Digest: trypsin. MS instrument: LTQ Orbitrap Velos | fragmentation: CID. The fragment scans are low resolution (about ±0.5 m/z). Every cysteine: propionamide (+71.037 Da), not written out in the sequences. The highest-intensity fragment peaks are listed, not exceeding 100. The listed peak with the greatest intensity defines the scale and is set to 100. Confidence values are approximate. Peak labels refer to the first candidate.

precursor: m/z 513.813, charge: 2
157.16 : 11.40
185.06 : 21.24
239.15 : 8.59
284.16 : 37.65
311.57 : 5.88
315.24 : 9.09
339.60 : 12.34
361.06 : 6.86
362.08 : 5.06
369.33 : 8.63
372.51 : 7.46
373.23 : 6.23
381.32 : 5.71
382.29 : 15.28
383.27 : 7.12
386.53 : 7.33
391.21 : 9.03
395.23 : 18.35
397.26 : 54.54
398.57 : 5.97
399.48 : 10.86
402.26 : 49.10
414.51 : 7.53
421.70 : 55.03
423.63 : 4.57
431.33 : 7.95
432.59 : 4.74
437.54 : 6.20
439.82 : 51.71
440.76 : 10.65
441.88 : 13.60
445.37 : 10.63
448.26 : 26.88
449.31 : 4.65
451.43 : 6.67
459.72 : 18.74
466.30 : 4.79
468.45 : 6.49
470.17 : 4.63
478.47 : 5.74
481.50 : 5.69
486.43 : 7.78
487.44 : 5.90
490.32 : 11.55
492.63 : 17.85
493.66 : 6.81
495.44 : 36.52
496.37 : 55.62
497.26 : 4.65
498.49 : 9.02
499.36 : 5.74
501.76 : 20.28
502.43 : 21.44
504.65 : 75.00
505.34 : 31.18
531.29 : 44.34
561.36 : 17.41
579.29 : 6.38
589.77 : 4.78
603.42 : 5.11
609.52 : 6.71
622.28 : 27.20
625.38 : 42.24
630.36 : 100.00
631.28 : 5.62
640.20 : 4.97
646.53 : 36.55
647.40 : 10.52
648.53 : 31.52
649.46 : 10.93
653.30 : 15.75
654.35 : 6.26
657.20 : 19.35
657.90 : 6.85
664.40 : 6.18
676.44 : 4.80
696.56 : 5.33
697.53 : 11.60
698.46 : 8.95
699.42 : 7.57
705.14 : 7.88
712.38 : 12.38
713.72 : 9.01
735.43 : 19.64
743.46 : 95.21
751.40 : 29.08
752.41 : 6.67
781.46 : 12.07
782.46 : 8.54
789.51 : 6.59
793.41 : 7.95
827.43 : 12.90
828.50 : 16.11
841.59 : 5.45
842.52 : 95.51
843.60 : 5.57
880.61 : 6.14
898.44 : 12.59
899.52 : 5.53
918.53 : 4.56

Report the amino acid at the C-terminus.
Lysine [K].

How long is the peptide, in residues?
The peptide has 10 residues.

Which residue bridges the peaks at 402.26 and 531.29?
The gap equals 129.03 and corresponds to glutamate (E), which has a residue mass of 129.04.

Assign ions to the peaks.
315.24 (y3+), 402.26 (y4+), 531.29 (y5+), 630.36 (y6+), 743.46 (y7+), 842.52 (y8+), 421.70 (y8++), 185.06 (b2+), 284.16 (b3+), 397.26 (b4+), 496.37 (b5+), 625.38 (b6+), 712.38 (b7+), 880.61 (b9+), 157.16 (a2+), 369.33 (a4+), 781.46 (a8+), 504.65 (precursor-H2O++), 497.26 (b5+ 13C), 631.28 (y6+ 13C), 843.60 (y8+ 13C)

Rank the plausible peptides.
AIVIVESPAK [99%]

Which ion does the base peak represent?
Assignment for m/z 630.36: y6+, i.e. the last 6 residues (VESPAK), charge 1+.

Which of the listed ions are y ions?
y3, y4, y5, y6, y7 and y8.

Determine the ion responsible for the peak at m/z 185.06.
The ion observed at m/z 185.06 is b2+. It represents the first 2 residues (AI), charge 1+.

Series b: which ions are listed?
b2, b3, b4, b5, b6, b7 and b9.